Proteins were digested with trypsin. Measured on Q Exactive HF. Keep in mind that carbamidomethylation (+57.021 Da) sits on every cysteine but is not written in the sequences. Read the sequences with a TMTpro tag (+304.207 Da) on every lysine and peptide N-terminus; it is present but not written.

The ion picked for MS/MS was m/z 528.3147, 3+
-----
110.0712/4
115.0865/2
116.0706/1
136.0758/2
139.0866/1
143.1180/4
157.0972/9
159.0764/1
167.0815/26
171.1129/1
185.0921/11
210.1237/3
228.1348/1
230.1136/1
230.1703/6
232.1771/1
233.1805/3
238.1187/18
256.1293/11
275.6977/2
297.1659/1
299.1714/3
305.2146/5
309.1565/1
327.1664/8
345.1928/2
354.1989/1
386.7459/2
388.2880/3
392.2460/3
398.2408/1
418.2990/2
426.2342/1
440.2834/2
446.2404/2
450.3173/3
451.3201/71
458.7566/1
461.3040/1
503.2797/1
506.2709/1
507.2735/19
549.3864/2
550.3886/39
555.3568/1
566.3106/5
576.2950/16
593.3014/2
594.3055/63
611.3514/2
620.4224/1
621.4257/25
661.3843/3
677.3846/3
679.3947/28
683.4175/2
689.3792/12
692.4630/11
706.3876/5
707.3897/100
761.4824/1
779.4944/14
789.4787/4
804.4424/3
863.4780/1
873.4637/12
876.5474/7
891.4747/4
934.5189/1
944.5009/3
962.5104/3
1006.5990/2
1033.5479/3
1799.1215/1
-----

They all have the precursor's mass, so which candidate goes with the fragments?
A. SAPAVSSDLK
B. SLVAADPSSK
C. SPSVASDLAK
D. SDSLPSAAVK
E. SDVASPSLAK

D.

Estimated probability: 0.99
Ion assignments:
707.39	b4
451.32	y1
594.31	b3
550.39	y2
679.39	a4
167.08	internal PS-H2O
621.43	y3
507.27	b2
238.12	internal PSA-H2O
576.30	b3-H2O
779.49	y5
873.46	b6-H2O
689.38	b4-H2O
185.09	internal PS
692.46	y4
256.13	internal PSA
157.10	internal PS-CO
327.17	internal PSAA
876.55	y6
566.31	a3
305.21	tag ion
891.47	b6
143.12	internal AV-CO
962.51	b7
804.44	b5
1033.55	b8
392.25	b1
944.50	b7-H2O
275.70	y2 2+
761.48	y5-H2O
230.11	internal SAA
934.52	a7
171.11	internal AV
863.48	a6
159.08	internal SA
426.23	internal PSAAV